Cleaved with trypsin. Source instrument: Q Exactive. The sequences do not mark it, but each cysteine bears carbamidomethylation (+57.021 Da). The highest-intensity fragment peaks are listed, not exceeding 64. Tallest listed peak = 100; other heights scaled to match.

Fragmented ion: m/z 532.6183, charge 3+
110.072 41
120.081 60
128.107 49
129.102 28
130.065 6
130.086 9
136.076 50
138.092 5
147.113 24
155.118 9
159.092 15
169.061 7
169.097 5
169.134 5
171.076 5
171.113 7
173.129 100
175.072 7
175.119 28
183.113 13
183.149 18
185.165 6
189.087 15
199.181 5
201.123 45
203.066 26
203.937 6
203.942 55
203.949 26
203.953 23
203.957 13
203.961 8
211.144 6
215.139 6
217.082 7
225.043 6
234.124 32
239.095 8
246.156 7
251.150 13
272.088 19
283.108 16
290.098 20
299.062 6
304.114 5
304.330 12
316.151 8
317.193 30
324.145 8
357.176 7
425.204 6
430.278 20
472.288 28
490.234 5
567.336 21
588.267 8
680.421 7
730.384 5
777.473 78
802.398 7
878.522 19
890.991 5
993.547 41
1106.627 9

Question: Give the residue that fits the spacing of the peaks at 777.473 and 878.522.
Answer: The gap is 101.049, which matches threonine (T), residue mass 101.048.

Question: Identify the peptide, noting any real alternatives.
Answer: VTSDSLDTPLHIAAR
Match probability: 0.99

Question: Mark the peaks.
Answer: imm H (110.072) | a2 (173.129) | y1 (175.119) | b2-H2O (183.113) | b2 (201.123) | y2 (246.156) | int SDS-H2O (272.088) | int SDS (290.098) | int TSD (304.114) | int DSL (316.151) | y3 (317.193) | y4 (430.278) | y5 (567.336) | y6 (680.421) | y7 (777.473) | y8 (878.522) | y9 (993.547) | y10 (1106.627)